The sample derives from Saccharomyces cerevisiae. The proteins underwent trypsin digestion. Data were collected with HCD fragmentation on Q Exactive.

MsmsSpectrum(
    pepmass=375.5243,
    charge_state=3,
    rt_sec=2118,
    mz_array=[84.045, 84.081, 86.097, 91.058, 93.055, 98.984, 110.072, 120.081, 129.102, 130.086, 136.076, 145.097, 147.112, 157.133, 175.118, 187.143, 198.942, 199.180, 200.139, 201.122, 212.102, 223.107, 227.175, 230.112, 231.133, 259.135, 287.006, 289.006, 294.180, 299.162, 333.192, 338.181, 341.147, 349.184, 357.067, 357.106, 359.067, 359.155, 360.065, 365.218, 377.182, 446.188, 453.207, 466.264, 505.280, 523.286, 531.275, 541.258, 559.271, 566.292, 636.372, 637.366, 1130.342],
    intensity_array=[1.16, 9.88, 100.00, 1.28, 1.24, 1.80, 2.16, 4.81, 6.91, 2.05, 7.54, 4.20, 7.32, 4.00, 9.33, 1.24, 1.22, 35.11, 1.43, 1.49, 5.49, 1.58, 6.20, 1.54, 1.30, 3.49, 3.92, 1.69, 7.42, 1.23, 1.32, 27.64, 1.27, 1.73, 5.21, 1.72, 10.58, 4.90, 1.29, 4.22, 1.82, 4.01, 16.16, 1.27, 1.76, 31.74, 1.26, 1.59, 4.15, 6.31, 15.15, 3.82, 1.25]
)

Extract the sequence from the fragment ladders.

For the precursor at m/z 375.5243 in charge state 3+, the neutral mass is 1123.551 Da.

Here is the y series, read from the C-terminus and starting from water plus a proton (19.018):
y1 175.118: +156.100 = R
y2 338.181: +163.063 = Y
y3 453.207: +115.026 = D
y4 566.292: +113.085 = L/I
From the last y ion to the whole peptide (MH+): 558.27 = a gap, left open

b ions: N-terminus first, starting mass one proton (1.007):
b ion 359.155: +358.148 = a gap, left open
b ion 446.188: +87.033 = S
b ion 559.271: +113.083 = L/I

These steps get as far as [358.148]SLLDYR, leaving the gaps open. Each L may be isoleucine.

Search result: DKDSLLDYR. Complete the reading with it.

DKD accounts for the 358.148 gap (calc. 358.149).
Whole peptide: calculated 1123.551 Da, measured 1123.551.

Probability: 99%
Peak annotations:
ion	m/z
y1	175.118
y2	338.181
y3	453.207
y4	566.292
b3	359.155
b4	446.188
b5	559.271
b3-H2O	341.147
b5-H2O	541.258
a5	531.275
int(LL-CO)	199.180
int(SL)	201.122
int(LL)	227.175
imm(K-NH3)	84.081
imm(L/I)	86.097
imm(Y)	136.076